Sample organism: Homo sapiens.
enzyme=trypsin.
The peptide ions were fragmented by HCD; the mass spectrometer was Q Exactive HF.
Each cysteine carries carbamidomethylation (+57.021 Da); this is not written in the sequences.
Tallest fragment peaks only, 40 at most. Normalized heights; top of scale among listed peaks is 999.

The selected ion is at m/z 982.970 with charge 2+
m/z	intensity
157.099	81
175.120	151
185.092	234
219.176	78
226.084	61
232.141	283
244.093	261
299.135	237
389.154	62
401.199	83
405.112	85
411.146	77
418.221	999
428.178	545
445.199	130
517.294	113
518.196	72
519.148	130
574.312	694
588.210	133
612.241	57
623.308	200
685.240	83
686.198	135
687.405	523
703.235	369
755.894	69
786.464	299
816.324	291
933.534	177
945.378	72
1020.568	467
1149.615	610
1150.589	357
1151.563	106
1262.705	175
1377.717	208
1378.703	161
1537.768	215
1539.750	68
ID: (fo)-GVNECDIESFVLGVWGR
Assignment confidence: 90%
Competing matches: none found
Modified residues: formylation on the N-terminus | Theoretical neutral mass: 1963.9098 Da | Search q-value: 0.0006 | Protein match: Tubulointerstitial nephritis antigen-like (TINAGL1, Q9GZM7) | Protein positions: 442-458 | Taxon: Homo sapiens
What each peak is: 157.099 -> a2+, 175.120 -> y1+, 185.092 -> b2+, 226.084 -> int. NE-H2O, 232.141 -> y2+, 244.093 -> int. NE, 299.135 -> b3+, 389.154 -> int. CDI, 401.199 -> y3-NH3+, 405.112 -> int. ECD, 411.146 -> b4-NH3+, 418.221 -> y3+, 428.178 -> b4+, 517.294 -> y4+, 518.196 -> int. ECDI, 574.312 -> y5+, 588.210 -> b5+, 687.405 -> y6+, 703.235 -> b6+, 786.464 -> y7+, 816.324 -> b7+, 933.534 -> y8+, 945.378 -> b8+, 1020.568 -> y9+, 1149.615 -> y10+, 1262.705 -> y11+, 1377.717 -> y12+, 1537.768 -> y13+